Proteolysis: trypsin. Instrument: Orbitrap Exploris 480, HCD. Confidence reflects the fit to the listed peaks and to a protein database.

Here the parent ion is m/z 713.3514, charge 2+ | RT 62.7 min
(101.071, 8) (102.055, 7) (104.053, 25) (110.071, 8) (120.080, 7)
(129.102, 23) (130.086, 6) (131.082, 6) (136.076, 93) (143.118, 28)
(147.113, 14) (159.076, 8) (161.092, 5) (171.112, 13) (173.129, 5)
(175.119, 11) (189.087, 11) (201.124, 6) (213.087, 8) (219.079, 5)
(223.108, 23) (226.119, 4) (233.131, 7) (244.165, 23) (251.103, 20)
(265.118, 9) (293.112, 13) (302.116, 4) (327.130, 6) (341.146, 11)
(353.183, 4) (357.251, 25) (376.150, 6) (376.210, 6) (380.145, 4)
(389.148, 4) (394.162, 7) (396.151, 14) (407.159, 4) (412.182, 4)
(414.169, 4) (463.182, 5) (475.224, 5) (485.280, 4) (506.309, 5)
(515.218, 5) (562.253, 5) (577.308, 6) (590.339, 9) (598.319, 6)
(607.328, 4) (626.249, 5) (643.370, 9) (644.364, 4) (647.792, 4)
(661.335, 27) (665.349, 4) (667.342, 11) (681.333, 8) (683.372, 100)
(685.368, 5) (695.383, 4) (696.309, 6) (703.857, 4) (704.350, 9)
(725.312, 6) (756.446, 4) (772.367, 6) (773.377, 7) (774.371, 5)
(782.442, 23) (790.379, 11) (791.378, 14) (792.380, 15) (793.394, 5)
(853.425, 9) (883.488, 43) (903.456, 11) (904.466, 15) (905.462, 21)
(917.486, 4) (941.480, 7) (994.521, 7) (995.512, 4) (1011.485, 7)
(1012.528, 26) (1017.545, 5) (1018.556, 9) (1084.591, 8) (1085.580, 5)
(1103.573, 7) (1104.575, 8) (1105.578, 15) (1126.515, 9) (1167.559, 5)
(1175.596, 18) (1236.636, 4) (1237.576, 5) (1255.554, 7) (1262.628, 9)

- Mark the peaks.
  102.055: imm E; 129.102: y1-H2O; 130.086: y1-NH3; 136.076: imm Y; 147.113: y1; 173.129: int TV-CO; 201.124: int TV; 213.087: int DP; 223.108: a2; 251.103: b2; 265.118: int YE-CO; 293.112: int YE; 327.130: int PND; 357.251: y3; 376.150: int YET-H2O; 380.145: int SYE; 394.162: int YET; 396.151: b3-H2O; 414.169: b3; 626.249: b5-H2O; 683.372: y6; 704.350: precursor-H2O++; 725.312: b6-H2O; 782.442: y7; 883.488: y8; 994.521: y9-H2O; 995.512: y9-NH3; 1012.528: y9; 1175.596: y10; 1262.628: y11

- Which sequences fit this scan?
  YSYETVPNDPLK (very high)
Further peaks fit a co-eluting peptide: TSMSLIEPGC[Carbamidomethyl]TVK [z=2] - 189.087: b2; 407.159: b4; 661.335: y6; 790.379: y7; 903.456: y8; 1103.573: y10